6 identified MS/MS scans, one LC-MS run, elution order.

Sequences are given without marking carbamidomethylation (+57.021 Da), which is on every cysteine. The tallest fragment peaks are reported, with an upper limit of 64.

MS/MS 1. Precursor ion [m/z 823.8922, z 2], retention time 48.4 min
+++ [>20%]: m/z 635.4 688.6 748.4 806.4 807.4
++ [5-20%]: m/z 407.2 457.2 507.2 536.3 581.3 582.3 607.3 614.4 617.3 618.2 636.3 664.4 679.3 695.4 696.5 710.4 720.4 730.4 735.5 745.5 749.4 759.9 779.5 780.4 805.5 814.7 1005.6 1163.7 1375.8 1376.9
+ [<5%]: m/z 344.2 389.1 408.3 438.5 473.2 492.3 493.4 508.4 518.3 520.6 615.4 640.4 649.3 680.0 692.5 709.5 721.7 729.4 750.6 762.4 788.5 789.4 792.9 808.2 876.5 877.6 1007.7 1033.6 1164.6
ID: GTLPDGTEFDSSHKR (prob. 90%)
Assigned peaks: 688.6 is y12^2+; 614.4 is y5; 1375.8 is y12; 679.3 is y12-H2O^2+; 1376.9 is y12 M+1; 582.3 is y10^2+; 1163.7 is y10; 615.4 is y5 M+1; 1164.6 is y10 M+1; 876.5 is y7; 729.4 is y6; 1033.6 is b10

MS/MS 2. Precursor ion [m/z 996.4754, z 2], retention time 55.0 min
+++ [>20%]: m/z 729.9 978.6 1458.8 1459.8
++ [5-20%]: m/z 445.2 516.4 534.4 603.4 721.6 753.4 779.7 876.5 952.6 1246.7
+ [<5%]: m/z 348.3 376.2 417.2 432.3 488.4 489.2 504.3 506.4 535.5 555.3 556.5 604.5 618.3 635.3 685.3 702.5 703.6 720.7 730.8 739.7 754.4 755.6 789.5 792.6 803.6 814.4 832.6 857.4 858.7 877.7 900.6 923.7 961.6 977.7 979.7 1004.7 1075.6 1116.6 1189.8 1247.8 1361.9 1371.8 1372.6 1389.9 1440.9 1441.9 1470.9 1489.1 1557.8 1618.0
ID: FEASVPDGNAQSSVVQSGGR (prob. 99%)
Assigned peaks: 1458.8 is y15; 1459.8 is y15 M+1; 729.9 is y15^2+; 1246.7 is y13; 603.4 is y6; 516.4 is b5-H2O; 876.5 is y9; 779.7 is y16^2+; 534.4 is b5; 504.3 is y5; 789.5 is y8; 1441.9 is y15-NH3; 348.3 is b3; 1004.7 is y10; 1440.9 is y15-H2O; 417.2 is b4-H2O; 1371.8 is b14-H2O; 506.4 is a5; 702.5 is y7; 1075.6 is y11; 1470.9 is b15-H2O; 1247.8 is y13 M+1; 1189.8 is y12; 1557.8 is y16; 1389.9 is b14; 376.2 is y4; 803.6 is b8; 1361.9 is y14; 877.7 is y9 M+1; 604.5 is y6 M+1; 535.5 is b5 M+1; 900.6 is b9-NH3; 1116.6 is b11

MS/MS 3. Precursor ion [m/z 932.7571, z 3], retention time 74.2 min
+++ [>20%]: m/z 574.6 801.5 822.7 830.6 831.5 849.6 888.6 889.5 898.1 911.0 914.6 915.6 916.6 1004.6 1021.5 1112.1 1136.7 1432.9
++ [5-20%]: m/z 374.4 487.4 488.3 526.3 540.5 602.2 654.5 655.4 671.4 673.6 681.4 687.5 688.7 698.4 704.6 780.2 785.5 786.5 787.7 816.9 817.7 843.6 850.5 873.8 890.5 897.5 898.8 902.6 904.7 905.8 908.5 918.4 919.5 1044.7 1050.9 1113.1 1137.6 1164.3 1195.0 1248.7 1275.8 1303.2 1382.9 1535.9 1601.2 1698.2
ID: ESFANCAQLDPSNSSCINNLSLAQR (prob. 99%)
Assigned peaks: 915.6 is y8; 1136.7 is b10; 888.6 is y16^2+; 1021.5 is b9; 801.5 is y7; 916.6 is y8 M+1; 1112.1 is b20^2+; 1137.6 is b10 M+1; 687.5 is y6; 908.5 is b8; 487.4 is y4; 1275.8 is y11; 374.4 is y3; 1044.7 is y19^2+

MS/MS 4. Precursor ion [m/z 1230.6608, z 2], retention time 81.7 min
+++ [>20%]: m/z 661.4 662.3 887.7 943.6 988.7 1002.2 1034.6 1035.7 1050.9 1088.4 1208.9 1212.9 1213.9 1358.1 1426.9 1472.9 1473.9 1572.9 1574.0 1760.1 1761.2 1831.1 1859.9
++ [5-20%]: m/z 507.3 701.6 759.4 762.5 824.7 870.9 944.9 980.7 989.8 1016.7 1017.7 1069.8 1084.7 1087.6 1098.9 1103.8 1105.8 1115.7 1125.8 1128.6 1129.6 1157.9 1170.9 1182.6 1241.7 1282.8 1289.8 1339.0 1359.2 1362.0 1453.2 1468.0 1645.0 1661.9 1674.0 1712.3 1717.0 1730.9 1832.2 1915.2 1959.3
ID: TYEVTGNLRPLLDTSVATADVPK (prob. 90%)
Assigned peaks: 1472.9 is b13; 1473.9 is b13 M+1; 1034.6 is b9; 988.7 is y10; 1831.1 is b17; 1426.9 is y14; 1035.7 is b9 M+1; 1574.0 is b14; 1002.2 is b19^2+; 1760.1 is b16; 887.7 is y9; 989.8 is y10 M+1; 1157.9 is b22^2+; 1832.2 is b17 M+1; 1915.2 is b18-NH3; 1017.7 is b9-NH3; 701.6 is y7; 1098.9 is y21^2+; 1103.8 is y11 or a10; 1016.7 is b9-H2O

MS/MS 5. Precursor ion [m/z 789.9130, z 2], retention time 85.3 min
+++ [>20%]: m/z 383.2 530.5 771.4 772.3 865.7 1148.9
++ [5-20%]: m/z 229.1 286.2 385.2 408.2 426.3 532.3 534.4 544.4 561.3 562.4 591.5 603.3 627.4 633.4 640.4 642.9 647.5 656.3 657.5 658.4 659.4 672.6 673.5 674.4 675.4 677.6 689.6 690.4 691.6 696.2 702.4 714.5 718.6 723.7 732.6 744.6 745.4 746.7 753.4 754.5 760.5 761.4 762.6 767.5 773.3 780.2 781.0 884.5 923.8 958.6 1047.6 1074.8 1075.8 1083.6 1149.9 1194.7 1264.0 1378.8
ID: TVDDPSVYVAFPLR (prob. 99%)
Assigned peaks: 865.7 is y7; 603.3 is y5; 532.3 is y4; 1378.8 is y12; 385.2 is y3; 714.5 is b7; 702.4 is y6; 1047.6 is b10; 696.2 is b7-H2O; 1194.7 is b11; 958.6 is b9-H2O

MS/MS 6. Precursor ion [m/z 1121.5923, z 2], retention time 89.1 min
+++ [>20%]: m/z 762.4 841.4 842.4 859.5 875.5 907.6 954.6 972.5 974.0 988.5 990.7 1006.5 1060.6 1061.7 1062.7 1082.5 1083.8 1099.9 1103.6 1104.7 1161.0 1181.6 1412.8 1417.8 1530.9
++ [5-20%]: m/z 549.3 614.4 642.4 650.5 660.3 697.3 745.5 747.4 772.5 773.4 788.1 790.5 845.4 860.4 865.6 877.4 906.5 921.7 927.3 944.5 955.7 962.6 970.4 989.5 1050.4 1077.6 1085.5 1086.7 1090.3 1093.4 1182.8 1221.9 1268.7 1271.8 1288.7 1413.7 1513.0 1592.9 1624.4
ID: FLAQHDEIQVPVFVTNLSGK (prob. 90%)
Assigned peaks: 1061.7 is y10; 1181.6 is b10; 954.6 is b8; 841.4 is b7; 1062.7 is y10 M+1; 1082.5 is b9; 1530.9 is y14; 1161.0 is y11; 955.7 is b8 M+1; 865.6 is y8; 1513.0 is y14-H2O; 1271.8 is y12-NH3; 1288.7 is y12; 1182.8 is b10 M+1

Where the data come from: Sample: Myxococcus xanthus DK 1622. Experimental condition: strain: DK1622; material: colony cells from interaction zone; medium: CTT agar (1.5%); pairing: wild type with wild type (non-boundary); genotype: wild type. Enzyme: trypsin. The instrument in this experiment was LTQ Orbitrap Velos; ions were fragmented by CID. Low-resolution MS/MS; allow 0.5 m/z on fragment masses.